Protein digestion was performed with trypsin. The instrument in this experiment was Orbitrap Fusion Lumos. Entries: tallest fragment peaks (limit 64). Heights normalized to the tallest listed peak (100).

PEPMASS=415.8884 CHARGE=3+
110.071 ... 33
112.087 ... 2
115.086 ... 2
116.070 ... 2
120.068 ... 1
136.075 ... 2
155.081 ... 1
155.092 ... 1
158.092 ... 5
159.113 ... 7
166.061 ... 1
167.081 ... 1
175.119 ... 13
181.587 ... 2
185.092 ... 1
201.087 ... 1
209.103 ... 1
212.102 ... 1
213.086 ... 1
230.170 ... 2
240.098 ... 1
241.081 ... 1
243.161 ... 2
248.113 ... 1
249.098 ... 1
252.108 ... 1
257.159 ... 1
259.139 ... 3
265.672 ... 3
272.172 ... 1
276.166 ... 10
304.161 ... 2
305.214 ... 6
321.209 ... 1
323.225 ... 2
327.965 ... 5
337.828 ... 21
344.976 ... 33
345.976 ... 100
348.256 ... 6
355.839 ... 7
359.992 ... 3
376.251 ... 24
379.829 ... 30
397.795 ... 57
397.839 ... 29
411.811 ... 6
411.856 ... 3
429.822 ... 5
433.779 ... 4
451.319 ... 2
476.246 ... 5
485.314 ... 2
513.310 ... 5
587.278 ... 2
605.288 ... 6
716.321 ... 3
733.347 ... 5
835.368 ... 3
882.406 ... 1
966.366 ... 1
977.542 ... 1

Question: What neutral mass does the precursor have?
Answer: The expression (m/z − 1.00728) × 3 evaluates to 1244.643 Da.

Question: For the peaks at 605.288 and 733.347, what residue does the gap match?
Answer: The interval measures 128.059 and matches glutamine (Q), residue mass 128.059.

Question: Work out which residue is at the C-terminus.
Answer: Residue: arginine (R).

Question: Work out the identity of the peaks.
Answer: y_1 +R = 175.119, y_2 +T = 276.166, y_4 +AE = 476.246, y_5 +E = 605.288, y_6 +Q = 733.347, b_1 +(tmtpro)-A = 376.251, b_2 +H = 513.310, b_2^2 = 257.159, y_1-NH3 = 158.092, y_2-NH3 = 259.139, y_5-H2O = 587.278, y_6-NH3 = 716.321, a_1 = 348.256, a_2 = 485.314, imm H = 110.071, imm R-NH3 = 112.087, tag ion = 305.214

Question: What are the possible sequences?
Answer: (tmtpro)-AHQEAETR
Match confidence: high, 99%
Not ruled out: none in contention

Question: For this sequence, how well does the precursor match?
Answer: A theoretical m/z of 415.8884 puts the error at 0.0 ppm.

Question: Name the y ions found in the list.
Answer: y1, y2, y4, y5 and y6.